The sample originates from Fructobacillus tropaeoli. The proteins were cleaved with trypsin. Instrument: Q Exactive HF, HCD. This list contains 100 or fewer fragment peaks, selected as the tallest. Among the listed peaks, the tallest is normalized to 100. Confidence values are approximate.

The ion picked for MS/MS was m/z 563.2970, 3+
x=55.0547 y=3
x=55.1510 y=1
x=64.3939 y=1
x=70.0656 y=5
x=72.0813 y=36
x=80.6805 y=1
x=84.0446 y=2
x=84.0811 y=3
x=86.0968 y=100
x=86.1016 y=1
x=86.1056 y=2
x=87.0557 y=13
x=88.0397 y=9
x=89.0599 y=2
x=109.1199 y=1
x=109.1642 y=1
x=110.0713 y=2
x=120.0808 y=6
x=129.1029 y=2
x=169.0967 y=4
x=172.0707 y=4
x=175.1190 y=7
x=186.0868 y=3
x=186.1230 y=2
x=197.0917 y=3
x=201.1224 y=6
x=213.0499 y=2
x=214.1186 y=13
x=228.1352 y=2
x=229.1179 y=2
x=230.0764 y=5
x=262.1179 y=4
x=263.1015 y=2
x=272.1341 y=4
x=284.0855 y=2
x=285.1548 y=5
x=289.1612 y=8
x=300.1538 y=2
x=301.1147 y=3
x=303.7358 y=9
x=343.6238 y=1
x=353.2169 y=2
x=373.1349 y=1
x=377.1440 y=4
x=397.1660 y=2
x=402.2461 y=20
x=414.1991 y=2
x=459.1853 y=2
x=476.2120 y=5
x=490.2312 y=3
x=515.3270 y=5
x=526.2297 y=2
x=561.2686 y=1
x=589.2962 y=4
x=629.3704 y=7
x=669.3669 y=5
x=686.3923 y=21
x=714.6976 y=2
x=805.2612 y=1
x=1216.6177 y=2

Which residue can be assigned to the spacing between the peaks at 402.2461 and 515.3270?
A gap of 113.0809 fits leucine or isoleucine (L/I), residue mass 113.0841.

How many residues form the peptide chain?
Its length is 15 residues.

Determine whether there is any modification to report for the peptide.
No modifications to list.

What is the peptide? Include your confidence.
VNFDLANDLGNLLNR, almost certain, 99%

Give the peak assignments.
imm(V) = 72.08, imm(L/I) = 86.10, imm(N) = 87.06, imm(D) = 88.04, imm(F) = 120.08, internal GN = 172.07, y1 = 175.12, internal AN = 186.09, a2 = 186.12, b2-NH3 = 197.09, internal DL-CO = 201.12, b2 = 214.12, internal NL = 228.14, internal DL = 229.12, internal ND = 230.08, internal NF = 262.12, internal FD = 263.10, y2-NH3 = 272.13, internal LGN = 285.15, y2 = 289.16, internal DLA = 300.15, internal AND = 301.11, internal NFD = 377.14, y3 = 402.25, internal DLAN = 414.20, b4-NH3 = 459.19, b4 = 476.21, internal NFDL = 490.23, y4 = 515.33, b5 = 589.30, y5 = 629.37, y6-NH3 = 669.37, y6 = 686.39

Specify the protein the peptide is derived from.
Methionine--tRNA ligase (metG, A0A3F3HG39), residues 357 to 371.

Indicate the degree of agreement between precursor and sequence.
With a calculated m/z of 563.2969, the error comes to +0.1 ppm.